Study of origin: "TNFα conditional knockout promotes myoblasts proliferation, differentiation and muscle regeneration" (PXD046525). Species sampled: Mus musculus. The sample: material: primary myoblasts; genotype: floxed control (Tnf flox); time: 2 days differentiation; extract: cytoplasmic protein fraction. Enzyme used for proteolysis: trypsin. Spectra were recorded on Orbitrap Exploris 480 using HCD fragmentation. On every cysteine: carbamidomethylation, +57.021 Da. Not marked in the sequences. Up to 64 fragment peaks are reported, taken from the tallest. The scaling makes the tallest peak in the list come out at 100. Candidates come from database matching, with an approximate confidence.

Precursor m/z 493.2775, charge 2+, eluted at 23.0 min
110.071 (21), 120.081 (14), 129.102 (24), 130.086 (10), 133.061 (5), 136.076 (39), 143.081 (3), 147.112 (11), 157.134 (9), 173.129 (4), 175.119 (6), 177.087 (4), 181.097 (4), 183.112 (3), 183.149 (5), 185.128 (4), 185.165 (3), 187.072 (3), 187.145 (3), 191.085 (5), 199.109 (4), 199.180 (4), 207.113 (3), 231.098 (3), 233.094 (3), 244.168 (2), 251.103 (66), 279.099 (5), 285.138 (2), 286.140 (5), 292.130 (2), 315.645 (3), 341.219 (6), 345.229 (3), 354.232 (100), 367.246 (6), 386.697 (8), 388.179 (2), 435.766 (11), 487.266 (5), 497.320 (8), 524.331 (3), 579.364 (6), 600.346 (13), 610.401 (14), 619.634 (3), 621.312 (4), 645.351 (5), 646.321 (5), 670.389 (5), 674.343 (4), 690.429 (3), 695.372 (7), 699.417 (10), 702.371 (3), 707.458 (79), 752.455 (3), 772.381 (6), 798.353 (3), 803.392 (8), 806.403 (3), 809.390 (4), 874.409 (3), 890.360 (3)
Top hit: DYPLRPPK
ID confidence: 99%
Other candidates: -
Elemental formula: C46H72N12O12
Theoretical neutral mass: 984.5393 Da
Precursor mass error: +1.2 ppm
Share of listed intensity explained: 61%
Cleavages seen: 7 of 7
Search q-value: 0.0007
Protein match: Ubiquitin-conjugating enzyme E2 G1 (Ube2g1, P62254)
Taxon: Mus musculus
Residues the ladder does not order: none
Labelled peaks:
y6++ 354.23
y6 707.46
a2 251.10
Y immonium 136.08
y1-H2O 129.10
y5 610.40
y7++ 435.77
y1 147.11
y1-NH3 130.09
y4 497.32
y3 341.22
internal PLR 367.25
b2 279.10
y6-NH3 690.43
y2 244.17